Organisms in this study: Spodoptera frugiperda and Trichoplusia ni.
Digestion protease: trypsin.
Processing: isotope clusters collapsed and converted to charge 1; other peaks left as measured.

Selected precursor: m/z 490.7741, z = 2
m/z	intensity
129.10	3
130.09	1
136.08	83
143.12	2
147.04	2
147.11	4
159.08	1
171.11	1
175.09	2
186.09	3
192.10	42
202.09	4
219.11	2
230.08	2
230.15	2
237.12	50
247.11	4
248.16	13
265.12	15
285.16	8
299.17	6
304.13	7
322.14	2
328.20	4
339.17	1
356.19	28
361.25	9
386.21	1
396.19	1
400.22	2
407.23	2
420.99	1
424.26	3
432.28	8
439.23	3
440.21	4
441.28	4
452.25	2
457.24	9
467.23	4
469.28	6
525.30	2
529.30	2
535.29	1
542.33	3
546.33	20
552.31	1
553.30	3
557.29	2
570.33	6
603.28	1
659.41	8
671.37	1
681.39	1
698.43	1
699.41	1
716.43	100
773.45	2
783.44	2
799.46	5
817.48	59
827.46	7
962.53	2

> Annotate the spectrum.
* 147.11 = y(1)
* 248.16 = y(2)
* 361.25 = y(3)
* 432.28 = y(4)
* 546.33 = y(5)
* 659.41 = y(6)
* 716.43 = y(7)
* 817.48 = y(8)
* 265.12 = b(2)
* 322.14 = b(3)
* 129.10 = y(1)-H2O
* 130.09 = y(1)-NH3
* 230.15 = y(2)-H2O
* 529.30 = y(5)-NH3
* 698.43 = y(7)-H2O
* 699.41 = y(7)-NH3
* 799.46 = y(8)-H2O
* 247.11 = b(2)-H2O
* 304.13 = b(3)-H2O
* 603.28 = b(6)-NH3
* 237.12 = a(2)
* 143.12 = int(GI-CO)
* 159.08 = int(TG)
* 171.11 = int(GI)
* 186.09 = int(NA)
* 285.16 = int(GIN)
* 299.17 = int(INA)
* 356.19 = int(GINA)
* 386.21 = int(TGIN)
* 400.22 = int(NAIT)
* 136.08 = imm. Y

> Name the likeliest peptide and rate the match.
YTGINAITK, 99%

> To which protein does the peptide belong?
Actin-related protein 3 (LOC118266172, A0A0K2CU30, Spodoptera frugiperda), residues 256 to 264; it is shared, with other genes numbering 1.